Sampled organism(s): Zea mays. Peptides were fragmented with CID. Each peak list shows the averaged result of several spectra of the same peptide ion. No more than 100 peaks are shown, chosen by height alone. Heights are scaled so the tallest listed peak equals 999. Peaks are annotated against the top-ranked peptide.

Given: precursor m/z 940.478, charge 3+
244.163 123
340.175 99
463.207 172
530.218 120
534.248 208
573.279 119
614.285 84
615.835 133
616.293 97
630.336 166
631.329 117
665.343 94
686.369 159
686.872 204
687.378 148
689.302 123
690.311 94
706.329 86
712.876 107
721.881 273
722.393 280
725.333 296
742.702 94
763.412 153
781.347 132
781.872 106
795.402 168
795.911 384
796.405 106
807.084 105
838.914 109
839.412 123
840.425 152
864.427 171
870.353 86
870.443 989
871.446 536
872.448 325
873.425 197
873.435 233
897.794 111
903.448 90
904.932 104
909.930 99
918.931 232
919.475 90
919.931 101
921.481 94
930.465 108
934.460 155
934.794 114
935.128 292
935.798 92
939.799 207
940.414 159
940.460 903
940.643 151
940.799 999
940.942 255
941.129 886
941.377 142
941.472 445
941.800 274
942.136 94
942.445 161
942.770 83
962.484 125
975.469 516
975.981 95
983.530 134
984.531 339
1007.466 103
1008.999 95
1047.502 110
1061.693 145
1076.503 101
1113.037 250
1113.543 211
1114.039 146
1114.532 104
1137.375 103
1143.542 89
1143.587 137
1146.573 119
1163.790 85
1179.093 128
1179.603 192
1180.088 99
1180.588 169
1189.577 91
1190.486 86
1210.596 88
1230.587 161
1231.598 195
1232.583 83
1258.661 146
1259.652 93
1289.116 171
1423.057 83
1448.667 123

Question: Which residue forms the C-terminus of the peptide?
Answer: K, that is, lysine.

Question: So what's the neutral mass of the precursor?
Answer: With 1.00728 as the proton mass, (m/z − 1.00728) × 3 = 2818.412 Da.

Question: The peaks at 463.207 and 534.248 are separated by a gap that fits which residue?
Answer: Gap of 71.041 observed, consistent with residue mass 71.037 for alanine (A).

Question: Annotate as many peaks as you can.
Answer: 244.163 -> y2; 573.279 -> y5; 870.443 -> y8; 983.530 -> y9; 1143.542 -> y10; 1230.587 -> y11; 689.302 -> y12 2+; 1448.667 -> y13; 1143.587 -> y21 2+; 1179.093 -> y22 2+; 463.207 -> b4; 534.248 -> b5; 903.448 -> b9; 1258.661 -> b12; 686.369 -> b13 2+; 721.881 -> b14 2+; 795.402 -> b15 2+; 838.914 -> b16 2+; 918.931 -> b17 2+; 975.469 -> b18 2+; 712.876 -> b14-H2O 2+; 909.930 -> b17-H2O 2+; 934.460 -> precursor-H2O 3+; 940.460 -> precursor 3+; 686.872 -> b13 2+ 13C; 687.378 -> b13 2+ 13C2; 722.393 -> b14 2+ 13C; 839.412 -> b16 2+ 13C; 871.446 -> y8 13C; 872.448 -> y8 13C2; 934.794 -> precursor-H2O 3+ 13C; 935.128 -> precursor-H2O 3+ 13C2; 940.799 -> precursor 3+ 13C; 941.129 -> precursor 3+ 13C2; 941.472 -> precursor 3+ 13C3; 975.981 -> b18 2+ 13C; 1179.603 -> y22 2+ 13C; 1180.088 -> y22 2+ 13C2; 1180.588 -> y22 2+ 13C3; 1231.598 -> y11 13C; 1232.583 -> y11 13C2; 1259.652 -> b12 13C

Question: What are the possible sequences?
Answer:
1. YGLEAGSKPELLIAM[Oxidation]SC[Carbamidomethyl]LPVTEAEPK - confident

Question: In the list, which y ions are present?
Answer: y2, y5, y8, y9, y10, y11, y12, y13, y21 and y22.

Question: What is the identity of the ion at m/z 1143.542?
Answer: m/z 1143.542: y10, the last 10 residues (CLPVTEAEPK), charge 1+.

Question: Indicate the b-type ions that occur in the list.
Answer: b4, b5, b9, b12, b13, b14, b15, b16, b17 and b18.